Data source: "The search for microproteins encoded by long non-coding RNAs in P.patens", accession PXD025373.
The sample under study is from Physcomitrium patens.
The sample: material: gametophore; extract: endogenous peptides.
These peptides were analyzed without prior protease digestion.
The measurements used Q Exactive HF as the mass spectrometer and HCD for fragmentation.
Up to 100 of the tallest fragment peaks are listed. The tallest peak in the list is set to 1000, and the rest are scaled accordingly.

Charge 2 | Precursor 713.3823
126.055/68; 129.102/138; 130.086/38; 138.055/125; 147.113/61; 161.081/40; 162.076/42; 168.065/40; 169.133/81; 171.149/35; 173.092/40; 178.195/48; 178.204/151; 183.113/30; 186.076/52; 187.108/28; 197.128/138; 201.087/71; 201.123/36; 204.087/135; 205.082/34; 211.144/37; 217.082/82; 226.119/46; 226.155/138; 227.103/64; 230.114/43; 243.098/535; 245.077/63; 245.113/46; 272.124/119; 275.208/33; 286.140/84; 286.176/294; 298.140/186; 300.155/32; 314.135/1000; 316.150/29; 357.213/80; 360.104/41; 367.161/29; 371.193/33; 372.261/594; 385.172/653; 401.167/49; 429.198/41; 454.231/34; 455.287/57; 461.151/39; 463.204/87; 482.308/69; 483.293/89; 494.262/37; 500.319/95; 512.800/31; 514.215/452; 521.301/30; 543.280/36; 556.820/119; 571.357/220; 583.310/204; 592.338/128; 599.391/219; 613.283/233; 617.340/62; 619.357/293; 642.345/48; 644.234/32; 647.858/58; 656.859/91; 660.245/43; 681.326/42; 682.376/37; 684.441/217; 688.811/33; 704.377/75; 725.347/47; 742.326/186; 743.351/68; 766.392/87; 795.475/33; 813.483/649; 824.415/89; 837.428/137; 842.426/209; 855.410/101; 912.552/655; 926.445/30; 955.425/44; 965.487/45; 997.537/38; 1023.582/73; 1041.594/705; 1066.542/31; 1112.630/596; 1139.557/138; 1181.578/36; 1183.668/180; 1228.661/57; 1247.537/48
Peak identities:
m/z 129.10: y1-H2O
m/z 130.09: y1-NH3
m/z 147.11: y1
m/z 173.09: int. EA-CO
m/z 201.09: int. EA
m/z 226.12: int. QP
m/z 226.16: int. PK
m/z 243.10: b2
m/z 272.12: int. EAA
m/z 275.21: y2
m/z 286.14: a3
m/z 300.16: int. AEV
m/z 314.14: b3
m/z 367.16: b4-H2O
m/z 371.19: int. AAEV
m/z 372.26: y3
m/z 385.17: b4
m/z 401.17: int. EAAE
m/z 429.20: int. AEVE
m/z 482.31: y4-H2O
m/z 483.29: y4-NH3
m/z 500.32: y4
m/z 514.22: b5
m/z 521.30: y9++
m/z 556.82: y10++
m/z 571.36: y5
m/z 592.34: y11++
m/z 613.28: b6
m/z 647.86: y12-H2O++
m/z 656.86: y12++
m/z 684.44: y6
m/z 704.38: p-H2O++
m/z 742.33: b7
m/z 795.48: y7-H2O
m/z 813.48: y7
m/z 855.41: b8
m/z 912.55: y8
m/z 926.45: b9
m/z 1023.58: y9-H2O
m/z 1041.59: y9
m/z 1112.63: y10
m/z 1183.67: y11
Peptide: (ac)-AEAAEVEIAQPKK [secure]
Modified residues: acetylation on the N-terminus; Monoisotopic mass: 1424.7511 Da; Intensity explained: 66%; Backbone bonds with an ion: 12 of 12; Protein's organism: Physcomitrium patens; Measured neutral mass: 1424.750 Da; Residues the ladder does not order: none